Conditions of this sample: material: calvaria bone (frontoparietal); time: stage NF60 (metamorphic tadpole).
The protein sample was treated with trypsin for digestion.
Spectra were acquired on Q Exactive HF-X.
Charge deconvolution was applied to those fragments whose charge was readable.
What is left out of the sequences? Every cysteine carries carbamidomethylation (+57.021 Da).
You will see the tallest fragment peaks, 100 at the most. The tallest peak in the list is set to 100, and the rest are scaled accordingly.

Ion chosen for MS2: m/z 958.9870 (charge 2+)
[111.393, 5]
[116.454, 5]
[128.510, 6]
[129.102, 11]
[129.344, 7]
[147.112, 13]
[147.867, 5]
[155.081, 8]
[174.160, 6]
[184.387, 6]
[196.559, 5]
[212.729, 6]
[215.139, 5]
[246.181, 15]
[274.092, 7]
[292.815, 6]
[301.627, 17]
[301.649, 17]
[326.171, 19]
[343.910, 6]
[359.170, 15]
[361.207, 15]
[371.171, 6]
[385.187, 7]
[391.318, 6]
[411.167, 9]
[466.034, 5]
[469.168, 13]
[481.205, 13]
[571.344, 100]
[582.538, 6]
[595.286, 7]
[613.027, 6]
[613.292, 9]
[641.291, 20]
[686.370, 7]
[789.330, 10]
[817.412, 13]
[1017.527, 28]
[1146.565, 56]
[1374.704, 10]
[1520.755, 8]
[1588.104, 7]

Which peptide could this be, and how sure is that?
LEGPFNIETVMDPIDVK [99%]

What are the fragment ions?
y1 147.11 | y2 246.18 | y3 361.21 | y5 571.34 | y6 686.37 | y7 817.41 | y9 1017.53 | y10 1146.57 | y13 1520.76 | y1-H2O 129.10 | b6-NH3 641.29 | a2 215.14 | int. GP 155.08 | int. DPI 326.17 | int. PFN 359.17

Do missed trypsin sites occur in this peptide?
None present.

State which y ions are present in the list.
y1, y2, y3, y5, y6, y7, y9, y10 and y13.

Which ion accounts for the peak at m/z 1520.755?
The peak at m/z 1520.755 is assigned to y13, which represents the last 13 residues (FNIETVMDPIDVK), charge 1+.

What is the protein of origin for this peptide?
Glypican 4 L homeolog precursor (gpc4.L, Q5EAV3), residues 302 to 318; number of other genes with the same peptide: 2.